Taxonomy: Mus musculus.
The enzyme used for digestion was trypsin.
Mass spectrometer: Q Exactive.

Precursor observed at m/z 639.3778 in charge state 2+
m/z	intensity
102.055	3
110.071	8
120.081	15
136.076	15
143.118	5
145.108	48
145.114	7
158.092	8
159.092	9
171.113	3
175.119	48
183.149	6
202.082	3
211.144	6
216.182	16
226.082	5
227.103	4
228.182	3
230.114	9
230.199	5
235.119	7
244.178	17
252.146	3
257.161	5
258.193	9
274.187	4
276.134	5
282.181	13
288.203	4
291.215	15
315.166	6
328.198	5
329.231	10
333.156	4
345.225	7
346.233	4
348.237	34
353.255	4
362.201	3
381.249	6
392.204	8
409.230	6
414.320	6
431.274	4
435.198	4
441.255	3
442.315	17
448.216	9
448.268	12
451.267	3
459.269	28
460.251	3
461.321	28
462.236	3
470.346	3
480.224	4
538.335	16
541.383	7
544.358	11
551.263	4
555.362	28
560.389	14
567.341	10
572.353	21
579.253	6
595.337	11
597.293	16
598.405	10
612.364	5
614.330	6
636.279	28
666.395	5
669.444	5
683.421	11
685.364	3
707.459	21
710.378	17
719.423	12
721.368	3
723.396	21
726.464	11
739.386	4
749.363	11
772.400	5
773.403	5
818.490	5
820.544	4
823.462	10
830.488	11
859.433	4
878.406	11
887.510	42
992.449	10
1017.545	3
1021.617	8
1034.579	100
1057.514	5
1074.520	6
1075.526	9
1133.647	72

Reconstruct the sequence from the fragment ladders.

Precursor m/z 639.3778 at 2+ works out to 1276.741 Da neutral mass.

y series, reading in from the C-terminus, initial value water plus a proton (19.018):
y1 175.119: +156.101 = R
y2 274.187: +99.068 = V
y3 345.225: +71.038 = A
y5 555.362: +210.137 = a mass that would fit L/I + P
y6 683.421: +128.059 = Q
y7 830.488: +147.067 = F
y8 887.510: +57.022 = G
y9 1034.579: +147.069 = F
Between the last y ion and the whole peptide (MH+): 243.17 = V with the terminal +144.10

b ladder, read from the N-terminal end, beginning with a proton (1.007):
b1 244.178: +243.171 = V with the terminal +144.10
b3 448.268: +204.090 = a mass that would fit F + G
b4 595.337: +147.069 = F
b5 723.396: +128.059 = Q

Reading, N- to C-terminus: [iTRAQ4plex]-VFGFQ[gap 210.137]AVR (unresolved stretches are given as masses).

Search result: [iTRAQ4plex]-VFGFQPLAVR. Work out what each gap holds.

Gap 210.137 -> PL (210.137)
The peptide's calculated mass is 1276.741 Da.

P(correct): 99%
Peak labels: 1034.579 (y(9)) | 175.119 (y(1)) | 145.108 (intact tag) | 887.510 (y(8)) | 555.362 (y(5)) | 723.396 (b(5)) | 244.178 (b(1)) | 216.182 (a(1)) | 538.335 (y(5)-NH3) | 120.081 (imm. F) | 282.181 (int. PLA) | 448.268 (b(3)) | 830.488 (y(7)) | 595.337 (b(4)) | 683.421 (y(6)) | 567.341 (a(4)) | 158.092 (y(1)-NH3) | 345.225 (y(3)) | 381.249 (int. PLAV) | 666.395 (y(6)-NH3) | 328.198 (y(3)-NH3) | 257.161 (y(2)-NH3) | 480.224 (int. FGFQ) | 274.187 (y(2)) | 333.156 (int. GFQ) | 1017.545 (y(9)-NH3)